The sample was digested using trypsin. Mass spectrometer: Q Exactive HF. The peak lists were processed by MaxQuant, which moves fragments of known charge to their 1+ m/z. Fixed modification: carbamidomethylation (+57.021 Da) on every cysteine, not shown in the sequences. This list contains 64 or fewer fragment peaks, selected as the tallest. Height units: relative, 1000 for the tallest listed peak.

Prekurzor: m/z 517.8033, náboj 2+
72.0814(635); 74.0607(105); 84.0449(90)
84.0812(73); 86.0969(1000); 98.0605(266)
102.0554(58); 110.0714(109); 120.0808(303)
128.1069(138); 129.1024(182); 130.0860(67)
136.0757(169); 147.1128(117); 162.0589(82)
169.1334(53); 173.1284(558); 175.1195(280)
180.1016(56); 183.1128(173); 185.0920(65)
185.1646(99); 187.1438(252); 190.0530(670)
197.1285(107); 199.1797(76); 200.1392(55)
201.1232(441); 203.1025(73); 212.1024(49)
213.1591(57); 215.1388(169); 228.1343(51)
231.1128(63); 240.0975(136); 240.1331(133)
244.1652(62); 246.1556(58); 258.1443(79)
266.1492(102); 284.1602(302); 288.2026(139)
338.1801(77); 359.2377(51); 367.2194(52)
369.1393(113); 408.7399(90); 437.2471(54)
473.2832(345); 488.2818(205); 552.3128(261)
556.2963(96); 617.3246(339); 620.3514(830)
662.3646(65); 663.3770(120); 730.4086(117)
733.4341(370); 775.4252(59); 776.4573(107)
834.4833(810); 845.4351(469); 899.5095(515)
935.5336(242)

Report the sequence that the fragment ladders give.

The 2+ precursor ion, m/z 517.8033, has neutral mass 1033.592 Da.

Starting from water plus a proton (19.018), the y series reads from the C-terminus:
y1 175.1195: +156.1017 = R
y2 246.1556: +71.0361 = A
y3 359.2377: +113.0821 = L/I
y4 473.2832: +114.0455 = N
y5 620.3514: +147.0682 = F
y6 733.4341: +113.0827 = L/I
y7 834.4833: +101.0492 = T
y8 935.5336: +101.0503 = T
Step from the final y ion to the whole peptide (MH+): 99.07 = V

Matched peptide: VTTLFNLAR. Calculated mass: 1033.592 Da. The mass differences alone cannot distinguish L from I.

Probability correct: 99%
Labelled peaks:
| m/z | ion |
|---|---|
| 72.0814 | V immonium |
| 74.0607 | T immonium |
| 86.0969 | L/I immonium |
| 120.0808 | F immonium |
| 173.1284 | a2 |
| 175.1195 | y1 |
| 183.1128 | b2-H2O |
| 185.0920 | internal TT-H2O |
| 187.1438 | internal TL-CO |
| 197.1285 | internal TL-H2O |
| 200.1392 | internal NL-CO |
| 201.1232 | b2 |
| 203.1025 | internal TT |
| 215.1388 | internal TL |
| 228.1343 | internal NL |
| 246.1556 | y2 |
| 284.1602 | b3-H2O |
| 359.2377 | y3 |
| 367.2194 | y6 2+ |
| 408.7399 | y7-H2O 2+ |
| 473.2832 | y4 |
| 620.3514 | y5 |
| 733.4341 | y6 |
| 834.4833 | y7 |
| 935.5336 | y8 |